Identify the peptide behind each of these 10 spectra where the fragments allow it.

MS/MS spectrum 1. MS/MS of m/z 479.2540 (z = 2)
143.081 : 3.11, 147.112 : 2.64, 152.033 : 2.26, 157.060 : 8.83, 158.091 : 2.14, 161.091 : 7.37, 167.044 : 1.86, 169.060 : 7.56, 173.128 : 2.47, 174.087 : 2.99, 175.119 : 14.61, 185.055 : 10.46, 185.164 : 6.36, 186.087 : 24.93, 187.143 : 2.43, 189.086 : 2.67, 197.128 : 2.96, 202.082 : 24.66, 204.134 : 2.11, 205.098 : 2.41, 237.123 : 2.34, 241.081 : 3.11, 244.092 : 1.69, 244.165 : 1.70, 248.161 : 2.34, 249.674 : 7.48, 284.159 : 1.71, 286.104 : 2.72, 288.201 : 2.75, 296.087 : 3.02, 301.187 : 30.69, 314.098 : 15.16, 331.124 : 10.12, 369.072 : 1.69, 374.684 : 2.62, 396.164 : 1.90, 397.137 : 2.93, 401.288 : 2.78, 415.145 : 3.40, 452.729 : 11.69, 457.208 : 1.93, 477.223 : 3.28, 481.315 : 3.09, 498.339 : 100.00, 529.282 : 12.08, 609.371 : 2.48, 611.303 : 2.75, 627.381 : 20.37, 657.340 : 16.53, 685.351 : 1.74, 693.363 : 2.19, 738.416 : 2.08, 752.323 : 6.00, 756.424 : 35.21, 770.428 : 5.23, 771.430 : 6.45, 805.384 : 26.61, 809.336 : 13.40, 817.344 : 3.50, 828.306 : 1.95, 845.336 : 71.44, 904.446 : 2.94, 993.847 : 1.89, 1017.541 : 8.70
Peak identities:
498.339  y4
756.424  y6
202.082  b2
627.381  y5
314.098  b3-NH3
175.119  y1
185.055  b2-NH3
331.124  b3
249.674  y4^2
481.315  y4-NH3
174.087  a2
401.288  y3
288.201  y2
609.371  y5-H2O
158.091  y1-NH3
738.416  y6-H2O
244.092  internal NE
Interpretation: SNEEPLLR
Estimated confidence: high, 99%
Close rivals: none close

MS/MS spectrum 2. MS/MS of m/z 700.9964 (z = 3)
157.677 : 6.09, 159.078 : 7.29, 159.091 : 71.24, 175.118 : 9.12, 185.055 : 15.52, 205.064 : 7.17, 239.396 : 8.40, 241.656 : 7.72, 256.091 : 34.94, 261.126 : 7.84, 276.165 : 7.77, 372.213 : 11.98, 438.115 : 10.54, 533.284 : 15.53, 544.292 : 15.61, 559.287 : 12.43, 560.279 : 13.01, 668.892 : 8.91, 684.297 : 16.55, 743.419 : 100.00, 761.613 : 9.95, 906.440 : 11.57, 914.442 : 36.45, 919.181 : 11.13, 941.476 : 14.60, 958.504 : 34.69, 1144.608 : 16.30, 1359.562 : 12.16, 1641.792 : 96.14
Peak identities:
743.419  y6
1641.792  y15
159.091  imm(W)
914.442  y16^2
256.091  b3-H2O
958.504  y8
1144.608  y10
533.284  y4
185.055  b2-H2O
941.476  y8-NH3
372.213  y6^2
175.118  y1
Interpretation: DSAWGTSDHSVSQPIMVQR
Estimated confidence: fairly high, 90%
Close rivals: none close

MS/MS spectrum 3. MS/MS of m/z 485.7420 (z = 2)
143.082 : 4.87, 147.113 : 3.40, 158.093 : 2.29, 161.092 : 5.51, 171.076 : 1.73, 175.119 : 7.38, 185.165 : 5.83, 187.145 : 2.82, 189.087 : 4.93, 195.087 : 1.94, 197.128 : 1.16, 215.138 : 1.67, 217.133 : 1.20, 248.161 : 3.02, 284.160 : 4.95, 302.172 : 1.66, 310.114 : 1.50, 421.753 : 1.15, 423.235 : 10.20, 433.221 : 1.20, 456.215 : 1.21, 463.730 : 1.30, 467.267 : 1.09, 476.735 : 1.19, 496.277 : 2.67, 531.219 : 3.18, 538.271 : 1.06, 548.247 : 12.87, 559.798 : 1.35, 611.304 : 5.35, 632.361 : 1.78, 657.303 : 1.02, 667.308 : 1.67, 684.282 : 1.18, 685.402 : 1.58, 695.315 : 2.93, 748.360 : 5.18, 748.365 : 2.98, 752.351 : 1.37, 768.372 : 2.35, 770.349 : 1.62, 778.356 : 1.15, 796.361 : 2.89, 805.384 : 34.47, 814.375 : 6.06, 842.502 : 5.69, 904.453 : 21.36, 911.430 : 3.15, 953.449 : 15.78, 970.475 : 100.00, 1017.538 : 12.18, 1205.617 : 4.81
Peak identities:
970.475  p
548.247  b4
423.235  y3
175.119  y1
814.375  y6
531.219  b4-NH3
695.315  b5
796.361  b6
768.372  a6
158.093  y1-NH3
667.308  y5
433.221  b3
476.735  p-H2O^2
778.356  b6-H2O
Interpretation: RFEDFTR
Estimated confidence: high, 99%
Close rivals: none close

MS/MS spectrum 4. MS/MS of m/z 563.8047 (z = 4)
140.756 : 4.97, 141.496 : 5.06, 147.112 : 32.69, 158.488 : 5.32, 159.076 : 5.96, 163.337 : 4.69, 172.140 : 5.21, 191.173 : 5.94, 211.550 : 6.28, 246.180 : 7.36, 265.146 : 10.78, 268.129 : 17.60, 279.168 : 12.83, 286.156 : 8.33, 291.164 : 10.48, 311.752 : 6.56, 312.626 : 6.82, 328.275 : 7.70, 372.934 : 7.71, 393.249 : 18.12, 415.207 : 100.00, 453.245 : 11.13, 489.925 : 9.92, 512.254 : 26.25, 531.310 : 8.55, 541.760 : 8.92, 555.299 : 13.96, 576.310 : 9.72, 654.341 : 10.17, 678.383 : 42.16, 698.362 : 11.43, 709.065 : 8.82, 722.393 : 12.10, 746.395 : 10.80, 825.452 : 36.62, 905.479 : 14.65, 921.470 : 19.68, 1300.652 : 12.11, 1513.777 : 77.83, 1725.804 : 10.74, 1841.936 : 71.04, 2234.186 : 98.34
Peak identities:
415.207  b3-NH3
1513.777  y12
1841.936  b15-H2O
147.112  y1
512.254  b4-NH3
921.470  b15-H2O^2
393.249  y3
905.479  y7
722.393  b6-NH3
453.245  y7^2
265.146  b4^2
246.180  y2
Interpretation: QFRPPITQEIHHFLDFVK
Estimated confidence: fairly high, 90%
Close rivals: none close

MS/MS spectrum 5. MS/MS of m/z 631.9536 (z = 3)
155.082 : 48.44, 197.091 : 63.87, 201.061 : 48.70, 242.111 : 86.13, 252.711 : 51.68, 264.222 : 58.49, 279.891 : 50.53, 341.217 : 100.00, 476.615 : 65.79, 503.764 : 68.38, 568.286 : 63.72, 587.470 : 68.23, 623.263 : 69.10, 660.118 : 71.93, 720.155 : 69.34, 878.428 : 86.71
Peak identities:
341.217  y3
878.428  y8
242.111  b3
155.082  b2
Interpretation: GPSPEGSSSTESSPEHPPK
Estimated confidence: low, 60%
Close rivals: none close

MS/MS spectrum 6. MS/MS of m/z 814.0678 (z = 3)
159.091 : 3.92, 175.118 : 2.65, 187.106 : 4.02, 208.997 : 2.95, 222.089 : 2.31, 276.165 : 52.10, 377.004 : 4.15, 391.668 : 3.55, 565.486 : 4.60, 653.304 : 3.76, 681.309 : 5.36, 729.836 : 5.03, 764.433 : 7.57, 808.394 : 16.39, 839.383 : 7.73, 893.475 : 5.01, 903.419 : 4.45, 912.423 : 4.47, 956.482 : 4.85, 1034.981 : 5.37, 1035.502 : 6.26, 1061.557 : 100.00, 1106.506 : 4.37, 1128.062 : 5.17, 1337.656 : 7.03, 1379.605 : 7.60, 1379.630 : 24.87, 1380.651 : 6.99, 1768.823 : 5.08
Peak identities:
1061.557  y9
276.165  y2
1379.630  b13
808.394  b8
764.433  y6
1337.656  y11
681.309  b13-H2O^2
729.836  b14-H2O^2
893.475  y7
912.423  b17^2
903.419  b17-H2O^2
187.106  b2
175.118  y1
Interpretation: VSGQGLHEGHTFEPAEFIIDTR
Estimated confidence: fairly high, 90%
Close rivals: none close

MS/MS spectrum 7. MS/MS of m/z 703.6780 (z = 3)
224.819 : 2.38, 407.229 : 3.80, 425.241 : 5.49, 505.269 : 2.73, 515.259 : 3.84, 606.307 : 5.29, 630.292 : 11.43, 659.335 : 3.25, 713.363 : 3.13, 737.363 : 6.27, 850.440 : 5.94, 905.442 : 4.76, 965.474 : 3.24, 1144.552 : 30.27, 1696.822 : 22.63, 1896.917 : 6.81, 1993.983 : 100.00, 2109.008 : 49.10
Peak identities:
1993.983  y18
1144.552  b11
606.307  y10^2
965.474  y8
Interpretation: DAAMGPILEFVVSENIM[Oxidation]EK
Estimated confidence: low, 60%
Close rivals: none close

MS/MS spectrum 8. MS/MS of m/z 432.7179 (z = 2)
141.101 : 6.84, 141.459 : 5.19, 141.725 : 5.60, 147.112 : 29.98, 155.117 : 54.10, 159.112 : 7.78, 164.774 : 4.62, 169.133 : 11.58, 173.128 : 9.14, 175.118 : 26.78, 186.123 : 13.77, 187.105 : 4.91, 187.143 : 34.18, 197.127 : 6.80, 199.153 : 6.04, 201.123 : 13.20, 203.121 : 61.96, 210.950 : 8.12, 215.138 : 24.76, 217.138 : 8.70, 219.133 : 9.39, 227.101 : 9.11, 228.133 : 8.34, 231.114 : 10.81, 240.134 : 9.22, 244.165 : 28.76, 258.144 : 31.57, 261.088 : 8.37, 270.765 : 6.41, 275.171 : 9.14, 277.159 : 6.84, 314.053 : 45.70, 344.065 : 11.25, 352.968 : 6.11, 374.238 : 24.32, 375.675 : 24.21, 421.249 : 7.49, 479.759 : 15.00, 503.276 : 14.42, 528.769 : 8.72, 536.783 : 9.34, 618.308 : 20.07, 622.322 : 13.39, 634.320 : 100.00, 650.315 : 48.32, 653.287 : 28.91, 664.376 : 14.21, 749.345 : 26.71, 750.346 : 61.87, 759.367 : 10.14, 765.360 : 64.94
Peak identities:
634.320  y5
765.360  y6
203.121  a2
258.144  y2-NH3
147.112  y1
374.238  y3
503.276  y4
231.114  b2
275.171  y2
Interpretation: VMMEVQK
Estimated confidence: high, 99%
Close rivals: none close

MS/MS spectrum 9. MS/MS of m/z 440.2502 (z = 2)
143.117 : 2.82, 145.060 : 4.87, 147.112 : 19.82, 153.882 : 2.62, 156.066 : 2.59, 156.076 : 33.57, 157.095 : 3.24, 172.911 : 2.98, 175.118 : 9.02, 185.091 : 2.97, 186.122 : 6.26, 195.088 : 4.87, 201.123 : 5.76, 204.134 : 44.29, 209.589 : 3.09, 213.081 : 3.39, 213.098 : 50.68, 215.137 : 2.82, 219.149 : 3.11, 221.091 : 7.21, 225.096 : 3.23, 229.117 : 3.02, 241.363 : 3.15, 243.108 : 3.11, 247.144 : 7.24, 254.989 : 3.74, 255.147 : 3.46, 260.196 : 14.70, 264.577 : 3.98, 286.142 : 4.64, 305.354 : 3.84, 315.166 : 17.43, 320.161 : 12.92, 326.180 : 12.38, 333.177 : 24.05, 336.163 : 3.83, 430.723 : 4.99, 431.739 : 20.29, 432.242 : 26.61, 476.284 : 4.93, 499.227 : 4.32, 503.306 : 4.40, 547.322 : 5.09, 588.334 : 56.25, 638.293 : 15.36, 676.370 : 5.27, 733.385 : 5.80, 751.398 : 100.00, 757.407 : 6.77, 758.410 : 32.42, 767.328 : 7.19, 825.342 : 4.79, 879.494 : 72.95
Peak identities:
751.398  y7
879.494  p
588.334  y6
204.134  y2
432.242  y4
333.177  y3
431.739  p-NH3^2
147.112  y1
315.166  y3-H2O
320.161  internal YGV
221.091  internal YG
186.122  y2-H2O
733.385  b7
201.123  internal VE-CO
676.370  b6
547.322  b5
286.142  internal VEG
157.095  internal GV
229.117  internal VE
Interpretation: KYGVVEGK
Estimated confidence: high, 99%
Close rivals: none close

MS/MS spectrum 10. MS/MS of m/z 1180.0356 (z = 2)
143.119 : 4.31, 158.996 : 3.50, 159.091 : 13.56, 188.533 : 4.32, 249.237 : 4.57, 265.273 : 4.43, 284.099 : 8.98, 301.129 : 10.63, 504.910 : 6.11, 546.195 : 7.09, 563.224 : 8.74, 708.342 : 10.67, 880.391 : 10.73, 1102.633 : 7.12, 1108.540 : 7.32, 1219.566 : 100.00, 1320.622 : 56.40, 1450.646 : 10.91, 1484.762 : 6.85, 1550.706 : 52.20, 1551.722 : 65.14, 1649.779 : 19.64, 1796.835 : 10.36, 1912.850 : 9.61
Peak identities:
1219.566  y10
1551.722  y13 13C
1320.622  y11
1550.706  y13
1649.779  y14
159.091  imm(W)
880.391  y7
708.342  y5
301.129  b2
1796.835  y15
284.099  b2-NH3
563.224  b4
546.195  b4-NH3
Interpretation: WNFDFVTETPLEGDFAWER
Estimated confidence: fairly high, 90%
Close rivals: none close

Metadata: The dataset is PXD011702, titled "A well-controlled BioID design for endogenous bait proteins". The specimen is from Homo sapiens. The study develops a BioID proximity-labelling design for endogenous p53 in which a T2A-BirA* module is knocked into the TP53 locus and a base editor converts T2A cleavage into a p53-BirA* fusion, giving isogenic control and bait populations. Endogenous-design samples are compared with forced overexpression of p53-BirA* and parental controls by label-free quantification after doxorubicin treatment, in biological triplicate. The protein sample was treated with trypsin for digestion. Instrument for these spectra: Q Exactive. The software merged each recognised isotope cluster into one peak at charge 1.